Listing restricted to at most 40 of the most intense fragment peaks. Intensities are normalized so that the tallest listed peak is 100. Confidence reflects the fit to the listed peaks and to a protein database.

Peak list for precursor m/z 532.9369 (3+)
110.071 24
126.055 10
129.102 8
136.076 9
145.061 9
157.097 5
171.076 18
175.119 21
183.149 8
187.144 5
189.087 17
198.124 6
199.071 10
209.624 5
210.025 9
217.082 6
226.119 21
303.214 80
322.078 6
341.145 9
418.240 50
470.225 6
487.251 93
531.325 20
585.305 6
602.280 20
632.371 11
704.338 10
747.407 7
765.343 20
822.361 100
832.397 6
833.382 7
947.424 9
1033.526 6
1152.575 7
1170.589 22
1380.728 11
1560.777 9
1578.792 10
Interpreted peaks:
110.071 → H immonium
175.119 → y1+
189.087 → a2+
199.071 → b2-H2O+
209.624 → y3++
217.082 → b2+
303.214 → y2+
418.240 → y3+
531.325 → y4+
632.371 → y5+
704.338 → b7-H2O+
832.397 → b8-H2O+
833.382 → b8-NH3+
947.424 → b9-H2O+
1033.526 → y9+
1152.575 → y10-H2O+
1170.589 → y10+
1380.728 → y12+
Peptide matches:
  ESPLHGTQN[+0.9840]TIN[+0.9840]KR (prob. 90%)
  ESPLHGTQ[+0.9840]NTIN[+0.9840]KR (prob. 5%)
Modified residues: deamidation on N9 and deamidation on N12; Elemental formula: C66H109N21O25; Calculated monoisotopic mass: 1595.7903 Da; Source protein: Avidin (AVD, P02701); Species: Gallus gallus; Stretches of unproven order: E1-S2, P3-L4, G6-N9

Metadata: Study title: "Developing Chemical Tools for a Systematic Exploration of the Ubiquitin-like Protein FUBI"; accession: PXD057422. Material from Homo sapiens was analysed. Conditions of this sample: strain: HEK293T; material: cell lysate pulldown; extract: neutravidin affinity pulldown. Proteolysis: trypsin. MS used: Orbitrap Exploris 480. The software merged each recognised isotope cluster into one peak at charge 1.